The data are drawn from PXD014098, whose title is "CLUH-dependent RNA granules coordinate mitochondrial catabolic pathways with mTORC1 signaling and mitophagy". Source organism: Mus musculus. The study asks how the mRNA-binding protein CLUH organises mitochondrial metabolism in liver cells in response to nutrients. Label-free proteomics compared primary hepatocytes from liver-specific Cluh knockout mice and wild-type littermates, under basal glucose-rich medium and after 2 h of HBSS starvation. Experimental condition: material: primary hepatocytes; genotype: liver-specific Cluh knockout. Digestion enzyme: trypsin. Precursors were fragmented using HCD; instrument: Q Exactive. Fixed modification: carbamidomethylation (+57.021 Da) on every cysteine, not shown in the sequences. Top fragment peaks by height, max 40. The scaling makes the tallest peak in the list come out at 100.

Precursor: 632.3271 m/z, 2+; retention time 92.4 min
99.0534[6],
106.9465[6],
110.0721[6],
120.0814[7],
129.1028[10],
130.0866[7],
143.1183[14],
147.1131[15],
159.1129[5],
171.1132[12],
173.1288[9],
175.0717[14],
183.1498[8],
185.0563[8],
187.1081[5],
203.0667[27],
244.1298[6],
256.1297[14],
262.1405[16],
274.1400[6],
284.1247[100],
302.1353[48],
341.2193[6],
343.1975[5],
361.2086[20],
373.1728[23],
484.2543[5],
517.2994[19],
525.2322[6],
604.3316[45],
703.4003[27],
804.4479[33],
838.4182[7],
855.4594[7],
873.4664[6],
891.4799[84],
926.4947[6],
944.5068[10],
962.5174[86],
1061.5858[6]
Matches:
- DSVASTVSGVVDK | very strong, 99%
PTMs: none
Monoisotopic mass: 1262.6354 Da
Matched intensity: 88%
Bond coverage: 10 of 12
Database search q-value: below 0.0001
Protein match: Perilipin-2 (Plin2, P43883)
Residues: 128-140
Species: Mus musculus
Precursor neutral mass: 1262.640 Da
Residues whose order the peaks leave open: D1-S2, G9-V10
Identified fragments:
mz,ion
284.1247,b3-H2O
962.5174,y10
891.4799,y9
302.1353,b3
604.3316,y6
804.4479,y8
203.0667,b2
703.4003,y7
373.1728,b4
361.2086,y3
517.2994,y5
262.1405,y2
147.1131,y1
143.1183,int VA-CO
175.0717,a2
171.1132,int VA
129.1028,y1-H2O
944.5068,y10-H2O
185.0563,b2-H2O
130.0866,y1-NH3
1061.5858,y11
274.1400,a3
873.4664,y9-H2O
244.1298,y2-H2O
343.1975,y3-H2O
187.1081,int SV
159.1129,int SV-CO